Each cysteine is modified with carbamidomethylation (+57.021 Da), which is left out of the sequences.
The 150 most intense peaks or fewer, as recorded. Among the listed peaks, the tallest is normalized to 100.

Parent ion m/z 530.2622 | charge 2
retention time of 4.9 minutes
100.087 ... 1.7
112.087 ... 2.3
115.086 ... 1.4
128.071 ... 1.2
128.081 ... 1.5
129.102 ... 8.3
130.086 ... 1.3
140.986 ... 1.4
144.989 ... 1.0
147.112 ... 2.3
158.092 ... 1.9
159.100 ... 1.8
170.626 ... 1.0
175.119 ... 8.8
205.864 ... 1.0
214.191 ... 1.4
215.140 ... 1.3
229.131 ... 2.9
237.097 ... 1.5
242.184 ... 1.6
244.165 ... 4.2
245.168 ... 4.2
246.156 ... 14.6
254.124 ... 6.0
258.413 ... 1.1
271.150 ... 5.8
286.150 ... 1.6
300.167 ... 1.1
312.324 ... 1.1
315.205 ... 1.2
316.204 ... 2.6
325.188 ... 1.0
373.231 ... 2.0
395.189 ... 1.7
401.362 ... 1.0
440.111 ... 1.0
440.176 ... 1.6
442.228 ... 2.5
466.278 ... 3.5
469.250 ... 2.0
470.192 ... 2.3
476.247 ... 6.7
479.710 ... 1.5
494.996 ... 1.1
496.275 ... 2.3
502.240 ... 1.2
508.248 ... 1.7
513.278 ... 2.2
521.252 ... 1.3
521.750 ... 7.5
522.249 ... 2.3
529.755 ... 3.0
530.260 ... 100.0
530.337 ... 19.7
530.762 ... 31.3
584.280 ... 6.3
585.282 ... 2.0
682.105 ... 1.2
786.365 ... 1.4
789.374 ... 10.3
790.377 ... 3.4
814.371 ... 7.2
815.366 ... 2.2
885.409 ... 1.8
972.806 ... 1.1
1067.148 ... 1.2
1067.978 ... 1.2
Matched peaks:
y(1) 175.119
y(2) 246.156
y(4) 476.247
y(7) 789.374
y(7)²⁺ 395.189
b(2) 271.150
b(4) 469.250
b(5) 584.280
b(7) 814.371
b(8) 885.409
y(1)-NH3 158.092
y(2)-NH3 229.131
b(2)-NH3 254.124
precursor-H2O²⁺ 521.252
precursor-NH3²⁺ 521.750
precursor²⁺ 530.260
Imm-R-NH3 112.087
precursor-NH3²⁺+i 522.249
precursor²⁺+i 530.762
b(5)+i 585.282
y(7)+i 790.377
Peptide matches:
1. NRPTDTEAR: confident
Modifications: none; Calculated monoisotopic mass: 1058.5105 Da; Precursor error: -0.6 ppm; Explained intensity: 69%; Bonds covered: 5 of 8; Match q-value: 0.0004; Protein: Uncharacterized protein (AXG93_1783s1030, A0A176VBZ3); Location: 758-766; Protein's organism: Marchantia polymorpha; Measured neutral mass: 1058.510 Da; Order taken from the database: N1-R2, P3-T4, T6-E7

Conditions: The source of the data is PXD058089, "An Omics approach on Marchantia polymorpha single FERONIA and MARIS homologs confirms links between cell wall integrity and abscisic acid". The sample was prepared from Marchantia polymorpha. Conditions of this sample: run type: fraction series; material: thallus with rhizoids; pooled conditions: Tak-1, Tak-2, Mpfer-1, Mpmri-1; extract: strong cation exchange fractionation; fraction: SCX fraction 7. The proteins had been digested by trypsin. Tandem mass spectra were obtained on Q Exactive Plus by means of HCD fragmentation.